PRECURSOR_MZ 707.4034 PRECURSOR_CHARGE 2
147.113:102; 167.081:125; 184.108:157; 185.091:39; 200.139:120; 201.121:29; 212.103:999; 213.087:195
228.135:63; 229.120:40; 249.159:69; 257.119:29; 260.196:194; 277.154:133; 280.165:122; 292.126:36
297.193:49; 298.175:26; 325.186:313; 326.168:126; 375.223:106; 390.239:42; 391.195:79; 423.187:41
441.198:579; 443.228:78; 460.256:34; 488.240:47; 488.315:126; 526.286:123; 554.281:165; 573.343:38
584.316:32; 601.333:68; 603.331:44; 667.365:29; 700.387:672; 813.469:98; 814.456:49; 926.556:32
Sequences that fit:
#1 PNIYLIPDIDLK, probability 0.99
Elemental formula: C67H108N14O19 | Calculated monoisotopic mass: 1412.7915 Da | Intensity explained: 83% | Bond coverage: 9 of 11 | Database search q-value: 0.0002 | From protein: SWI/SNF complex subunit SMARCC1 (SMARCC1, Q92922) | Residues: 168-179 | Species: Homo sapiens | Measured neutral mass: 1412.792 Da
Marked peaks:
ion	m/z
y1	147.113
y2	260.196
y3	375.223
y5	603.331
y6	700.387
y7	813.469
y8	926.556
b2	212.103
b3	325.186
b5	601.333
a2	184.108
a3	297.193
internal PD-CO	185.091
internal NI-CO	200.139
internal DI-CO	201.121
internal PD	213.087
internal NI	228.135
internal DI	229.120
internal IY-CO	249.159
internal IY	277.154
internal IPD	326.168
internal IYL	390.239
internal NIY	391.195
internal PDID	441.198
internal PDIDL	554.281

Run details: The sample is from Homo sapiens. Experimental condition: material: cells; extract: streptavidin pull-down of biotinylated proteins. The digesting enzyme was trypsin. MS/MS acquired on Q Exactive HF. Charge deconvolution was applied to those fragments whose charge was readable.